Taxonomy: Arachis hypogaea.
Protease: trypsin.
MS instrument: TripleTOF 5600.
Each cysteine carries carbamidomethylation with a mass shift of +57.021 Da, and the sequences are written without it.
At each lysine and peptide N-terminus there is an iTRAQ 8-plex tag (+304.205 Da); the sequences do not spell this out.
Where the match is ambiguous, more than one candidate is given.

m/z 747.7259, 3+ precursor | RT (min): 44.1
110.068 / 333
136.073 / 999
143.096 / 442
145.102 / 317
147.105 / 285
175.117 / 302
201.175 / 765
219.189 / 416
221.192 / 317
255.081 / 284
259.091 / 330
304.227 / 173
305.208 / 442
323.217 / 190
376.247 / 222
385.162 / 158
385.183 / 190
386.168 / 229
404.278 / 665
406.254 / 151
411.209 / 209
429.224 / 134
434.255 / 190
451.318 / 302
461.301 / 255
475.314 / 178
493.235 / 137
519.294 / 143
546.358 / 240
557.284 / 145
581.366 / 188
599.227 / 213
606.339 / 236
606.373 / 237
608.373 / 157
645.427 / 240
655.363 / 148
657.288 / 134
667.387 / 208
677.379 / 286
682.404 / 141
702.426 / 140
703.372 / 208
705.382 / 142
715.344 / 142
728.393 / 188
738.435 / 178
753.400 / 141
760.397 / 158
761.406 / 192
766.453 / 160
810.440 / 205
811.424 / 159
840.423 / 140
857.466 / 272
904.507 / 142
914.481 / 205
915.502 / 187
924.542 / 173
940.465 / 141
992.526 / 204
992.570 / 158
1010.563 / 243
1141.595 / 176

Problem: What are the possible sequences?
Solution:
1. VSDFGLSVFAGPGPSTSGVR | 0.99

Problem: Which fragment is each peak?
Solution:
* 404.278 = b1
* 175.117 = y1
* 1010.563 = b7
* 606.339 = b3
* 703.372 = y7
* 810.440 = b5
* 914.481 = y10
* 992.526 = b7-H2O
* 760.397 = y8
* 519.294 = y5
* 753.400 = b4
* 840.423 = y9-NH3
* 429.224 = y9²⁺